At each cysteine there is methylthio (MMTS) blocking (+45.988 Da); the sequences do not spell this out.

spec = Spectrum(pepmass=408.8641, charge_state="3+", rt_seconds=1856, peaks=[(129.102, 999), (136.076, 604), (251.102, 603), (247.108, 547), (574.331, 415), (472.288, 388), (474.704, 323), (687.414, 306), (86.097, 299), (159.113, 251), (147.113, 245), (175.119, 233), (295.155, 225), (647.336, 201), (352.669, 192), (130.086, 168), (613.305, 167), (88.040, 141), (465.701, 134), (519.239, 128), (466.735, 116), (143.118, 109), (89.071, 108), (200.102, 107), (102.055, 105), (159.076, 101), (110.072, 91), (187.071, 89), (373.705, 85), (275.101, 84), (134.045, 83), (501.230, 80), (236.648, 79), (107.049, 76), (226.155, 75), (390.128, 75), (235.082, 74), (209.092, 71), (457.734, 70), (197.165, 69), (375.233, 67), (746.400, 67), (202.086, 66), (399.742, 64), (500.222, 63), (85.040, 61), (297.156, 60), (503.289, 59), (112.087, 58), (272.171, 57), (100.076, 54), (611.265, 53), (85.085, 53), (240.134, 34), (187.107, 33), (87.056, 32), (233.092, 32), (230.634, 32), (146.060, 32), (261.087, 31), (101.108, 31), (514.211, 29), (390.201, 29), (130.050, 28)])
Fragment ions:
| m/z | ion |
|---|---|
| 87.056 | imm N |
| 88.040 | imm D |
| 101.108 | imm K |
| 102.055 | a_1 |
| 129.102 | y_1-H2O |
| 130.086 | y_1-NH3 |
| 136.076 | imm Y |
| 147.113 | y_1 |
| 275.101 | b_2-H2O |
| 373.705 | y_6²⁺ |
| 390.128 | b_3-H2O |
| 390.201 | y_3 |
| 457.734 | y_8-H2O²⁺ |
| 466.735 | y_8²⁺ |
| 501.230 | y_4-H2O |
| 519.239 | y_4 |
| 647.336 | y_5 |
| 746.400 | y_6 |
Shortlist:
1. EYDAVKENEK (confidence 99%)
PTMs: none; Calculated monoisotopic mass: 1223.5670 Da; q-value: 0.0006; Neutral mass: 1223.570 Da

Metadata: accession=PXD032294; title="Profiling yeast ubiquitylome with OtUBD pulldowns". Sample species: Saccharomyces cerevisiae. Sample details: material: whole cell lysate, affinity pulldown eluate; medium: YPD; time: mid-exponential phase. Protein digestion was performed with trypsin. Spectra were acquired on Q Exactive.